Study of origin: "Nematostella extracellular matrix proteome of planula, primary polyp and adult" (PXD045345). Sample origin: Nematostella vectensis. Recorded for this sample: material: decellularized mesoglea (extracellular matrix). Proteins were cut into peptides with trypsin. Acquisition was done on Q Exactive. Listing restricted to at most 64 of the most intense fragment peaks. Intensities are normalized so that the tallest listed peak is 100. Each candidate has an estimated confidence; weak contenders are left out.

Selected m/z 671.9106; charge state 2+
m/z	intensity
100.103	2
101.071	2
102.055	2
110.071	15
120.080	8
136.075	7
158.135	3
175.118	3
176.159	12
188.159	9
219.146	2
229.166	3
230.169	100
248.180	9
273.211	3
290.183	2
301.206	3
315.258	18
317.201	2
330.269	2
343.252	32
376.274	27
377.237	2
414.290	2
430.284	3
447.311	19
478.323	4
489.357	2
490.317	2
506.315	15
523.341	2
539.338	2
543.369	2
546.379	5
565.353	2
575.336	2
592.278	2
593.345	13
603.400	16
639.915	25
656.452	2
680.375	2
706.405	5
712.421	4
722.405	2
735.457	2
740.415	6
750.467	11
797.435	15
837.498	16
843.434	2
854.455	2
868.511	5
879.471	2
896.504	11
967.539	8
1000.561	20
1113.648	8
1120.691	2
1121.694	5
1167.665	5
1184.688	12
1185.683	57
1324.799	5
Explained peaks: y1 = 376.274 | y2 = 447.311 | y3 = 546.379 | y4 = 603.400 | y5 = 750.467 | y6 = 837.498 | y7 = 1000.561 | b1 = 343.252 | b2 = 506.315 | b3 = 593.345 | b4 = 740.415 | b5 = 797.435 | b6 = 896.504 | b7 = 967.539 | y2-NH3 = 430.284 | b3-H2O = 575.336 | b4-H2O = 722.405 | a1 = 315.258 | a2 = 478.323 | a3 = 565.353 | a4 = 712.421 | a6 = 868.511 | imm F = 120.080 | imm Y = 136.075 | cleaved tag = 230.169
Top hit: (tmt)-LYSFGVAK(tmt) 99%
Formula: C59[13C]8H105N11[15N]2O15; Calculated mass: 1341.8062 Da; Protein: Uncharacterized protein (NEMVEDRAFT_v1g224378, A7TA44); Residues: 64-71; Organism: Nematostella vectensis; Precursor neutral mass: 1341.807 Da; Residues whose order the peaks leave open: none